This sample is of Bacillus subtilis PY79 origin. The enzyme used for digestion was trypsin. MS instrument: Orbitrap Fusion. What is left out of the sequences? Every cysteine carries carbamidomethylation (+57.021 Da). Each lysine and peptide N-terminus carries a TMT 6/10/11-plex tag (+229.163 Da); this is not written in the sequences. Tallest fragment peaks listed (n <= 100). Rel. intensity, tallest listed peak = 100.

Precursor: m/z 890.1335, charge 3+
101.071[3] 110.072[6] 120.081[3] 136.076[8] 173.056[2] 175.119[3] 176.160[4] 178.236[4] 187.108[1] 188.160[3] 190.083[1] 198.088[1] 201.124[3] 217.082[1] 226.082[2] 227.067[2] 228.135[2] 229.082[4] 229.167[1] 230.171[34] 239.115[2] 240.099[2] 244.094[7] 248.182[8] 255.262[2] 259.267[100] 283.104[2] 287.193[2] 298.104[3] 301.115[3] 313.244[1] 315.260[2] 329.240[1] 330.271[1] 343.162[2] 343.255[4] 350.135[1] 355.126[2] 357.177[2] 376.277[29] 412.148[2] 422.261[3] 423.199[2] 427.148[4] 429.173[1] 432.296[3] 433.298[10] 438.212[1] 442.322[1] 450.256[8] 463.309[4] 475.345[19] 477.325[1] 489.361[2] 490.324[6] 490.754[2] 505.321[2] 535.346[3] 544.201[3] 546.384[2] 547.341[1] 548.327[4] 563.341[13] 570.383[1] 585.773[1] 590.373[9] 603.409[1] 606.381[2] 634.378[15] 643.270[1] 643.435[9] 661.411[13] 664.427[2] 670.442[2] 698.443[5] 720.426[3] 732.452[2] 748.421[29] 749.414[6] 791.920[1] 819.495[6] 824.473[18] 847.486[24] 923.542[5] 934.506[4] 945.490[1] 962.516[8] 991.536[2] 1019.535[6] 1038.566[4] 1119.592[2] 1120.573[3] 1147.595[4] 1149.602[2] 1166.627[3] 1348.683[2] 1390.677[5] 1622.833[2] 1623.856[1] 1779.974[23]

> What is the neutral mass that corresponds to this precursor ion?
2667.379 Da, the result of (m/z minus 1.00728) times 3.

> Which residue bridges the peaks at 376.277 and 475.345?
The step is 99.068; valine (V) has residue mass 99.068 and matches it.

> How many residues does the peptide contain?
Peptide length = 20 residues.

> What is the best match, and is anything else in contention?
GYLANVNGQQDIQDVYADVK, probability 99%

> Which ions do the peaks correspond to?
101.071 immonium Q; 136.076 immonium Y; 230.171 tag ion; 287.193 b1; 343.162 internal QDV; 350.135 internal YAD; 357.177 internal QDI; 376.277 y1; 422.261 a2; 429.173 internal GQQD; 450.256 b2; 475.345 y2; 535.346 a3; 563.341 b3; 590.373 y3; 606.381 a4; 634.378 b4; 661.411 y4; 720.426 a5; 748.421 b5; 819.495 a6; 824.473 y5; 847.486 b6; 923.542 y6; 1038.566 y7; 1149.602 y8-NH3; 1166.627 y8